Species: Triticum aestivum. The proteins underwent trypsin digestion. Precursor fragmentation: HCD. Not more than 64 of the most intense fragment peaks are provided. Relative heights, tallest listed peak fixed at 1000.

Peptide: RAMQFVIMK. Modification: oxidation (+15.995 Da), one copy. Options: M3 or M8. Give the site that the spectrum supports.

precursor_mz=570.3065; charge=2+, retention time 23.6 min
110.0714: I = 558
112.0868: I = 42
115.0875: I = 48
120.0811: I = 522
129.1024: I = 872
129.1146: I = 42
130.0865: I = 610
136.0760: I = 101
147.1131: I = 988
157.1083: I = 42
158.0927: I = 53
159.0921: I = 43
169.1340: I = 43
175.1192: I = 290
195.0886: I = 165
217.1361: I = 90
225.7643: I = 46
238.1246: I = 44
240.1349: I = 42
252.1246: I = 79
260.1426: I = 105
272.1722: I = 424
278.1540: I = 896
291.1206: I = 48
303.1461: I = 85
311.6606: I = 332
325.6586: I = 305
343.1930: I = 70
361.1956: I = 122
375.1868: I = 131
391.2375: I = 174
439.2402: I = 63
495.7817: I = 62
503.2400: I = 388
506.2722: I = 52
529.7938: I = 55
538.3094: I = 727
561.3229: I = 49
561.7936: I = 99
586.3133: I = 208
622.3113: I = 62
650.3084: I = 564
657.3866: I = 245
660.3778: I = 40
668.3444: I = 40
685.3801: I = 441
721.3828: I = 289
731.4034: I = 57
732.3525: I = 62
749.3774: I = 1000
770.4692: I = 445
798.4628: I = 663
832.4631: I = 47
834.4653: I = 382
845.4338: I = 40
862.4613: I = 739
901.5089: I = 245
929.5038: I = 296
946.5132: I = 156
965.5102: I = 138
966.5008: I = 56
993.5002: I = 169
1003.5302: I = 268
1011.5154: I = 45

It is on M3, making the peptide RAM[Oxidation]QFVIMK. The assignment to M3 agrees with y2 at 278.1540, b6 at 749.3774 and b7 at 862.4613, while the assignment to M8 does not.

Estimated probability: 0.99
Fragment ions:
147.1131 y1 +K
278.1540 y2 +M
391.2375 y3 +I
503.2400 b4
252.1246 b4(2+)
650.3084 b5 +F
325.6586 b5(2+)
749.3774 b6 +V
862.4613 b7 +I
993.5002 b8 +M
129.1024 y1-18
130.0865 y1-17
260.1426 y2-18
439.2402 b4-64
586.3133 b5-64
685.3801 b6-64
732.3525 b6-17
798.4628 b7-64
845.4338 b7-17
929.5038 b8-64
129.1146 a1
622.3113 a5
721.3828 a6
834.4653 a7
965.5102 a8
538.3094 prec-64(2+)
561.7936 prec-17(2+)
112.0868 immonium R-17
120.0811 immonium F